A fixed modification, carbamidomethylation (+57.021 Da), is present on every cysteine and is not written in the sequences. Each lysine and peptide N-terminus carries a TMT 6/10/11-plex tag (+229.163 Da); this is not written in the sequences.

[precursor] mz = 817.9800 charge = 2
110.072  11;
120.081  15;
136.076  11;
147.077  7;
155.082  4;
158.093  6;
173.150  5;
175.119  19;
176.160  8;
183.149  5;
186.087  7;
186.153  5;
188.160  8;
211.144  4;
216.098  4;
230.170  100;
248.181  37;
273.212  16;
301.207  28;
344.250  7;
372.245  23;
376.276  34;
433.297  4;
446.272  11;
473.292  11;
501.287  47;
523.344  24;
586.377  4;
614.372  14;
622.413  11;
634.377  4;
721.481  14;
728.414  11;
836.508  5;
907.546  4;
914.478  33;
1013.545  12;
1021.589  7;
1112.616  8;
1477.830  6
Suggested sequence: AAEINADVVFK, probability 0.99
Formula: C69[13C]8H125N15[15N]2O21
Calculated mass: 1633.9445 Da
Matched intensity: 74%
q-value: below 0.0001
Protein: Uridylate kinase (pyrH, Q31QY1)
Organism: Synechococcus elongatus
Precursor neutral mass: 1633.945 Da
Fragment assignments: 120.08: Imm-F | 158.09: NA-CO internal | 186.09: NA internal | 230.17: tag ion | 273.21: a1 | 301.21: b1 | 344.25: a2 | 372.25: b2 | 376.28: y1 | 473.29: a3 | 501.29: b3 | 523.34: y2 | 586.38: a4 | 614.37: b4 | 622.41: y3 | 721.48: y4 | 728.41: b5 | 836.51: y5 | 907.55: y6 | 914.48: b7 | 1013.55: b8 | 1021.59: y7 | 1112.62: b9

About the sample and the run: Source organism: Synechococcus elongatus PCC 7942 = FACHB-805. Sample conditions: strain: PCC 7942. Proteins were proteolysed with trypsin. MS instrument: Q Exactive HF.